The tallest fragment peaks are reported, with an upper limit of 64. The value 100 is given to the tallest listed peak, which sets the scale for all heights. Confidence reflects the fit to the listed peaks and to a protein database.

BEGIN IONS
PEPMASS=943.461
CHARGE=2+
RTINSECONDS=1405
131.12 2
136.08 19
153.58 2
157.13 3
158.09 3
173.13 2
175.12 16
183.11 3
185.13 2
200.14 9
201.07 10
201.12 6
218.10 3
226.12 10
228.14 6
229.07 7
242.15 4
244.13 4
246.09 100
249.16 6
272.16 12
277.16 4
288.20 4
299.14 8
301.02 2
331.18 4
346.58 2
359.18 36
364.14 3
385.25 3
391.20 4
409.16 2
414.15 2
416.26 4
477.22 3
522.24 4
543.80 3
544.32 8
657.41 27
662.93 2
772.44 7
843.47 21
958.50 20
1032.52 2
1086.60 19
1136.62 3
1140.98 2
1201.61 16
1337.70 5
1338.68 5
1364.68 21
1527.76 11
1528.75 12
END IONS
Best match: MNIYYDKDADIQQIR, probability 0.99
Calculated monoisotopic mass: 1884.9040 Da
Intensity explained: 80%
Bond coverage: 13 of 14
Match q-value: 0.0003
Order taken from the database: M1-N2
Marked peaks: y1 175.12; y2 288.20; y3 416.26; y4 544.32; y5 657.41; y6 772.44; y7 843.47; y8 958.50; y9 1086.60; y9^2 543.80; y10 1201.61; y11 1364.68; y12 1527.76; b2 246.09; b3 359.18; b4 522.24; y1-NH3 158.09; b2-NH3 229.07; a2 218.10; a3 331.18; internal NI-CO 200.14; internal NI 228.14; internal IQ 242.15; internal DK 244.13; internal IY-CO 249.16; internal IY 277.16; internal NIY 391.20; immonium Y 136.08; y12 M+1 1528.75

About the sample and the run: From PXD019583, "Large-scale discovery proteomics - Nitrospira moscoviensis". The sample originates from Nitrospira moscoviensis. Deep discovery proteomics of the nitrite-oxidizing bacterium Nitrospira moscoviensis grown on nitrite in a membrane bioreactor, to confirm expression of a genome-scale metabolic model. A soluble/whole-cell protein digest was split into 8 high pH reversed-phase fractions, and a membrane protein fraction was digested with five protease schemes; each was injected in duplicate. Sample details: strain: M-1; genome: NZ_CP011801.1; material: cells; medium: NOB mineral salts medium with nitrite; setting: membrane bioreactor, steady state; extract: membrane protein fraction (DDM solubilised). Proteolytic enzyme: trypsin. Data were collected on Q Exactive.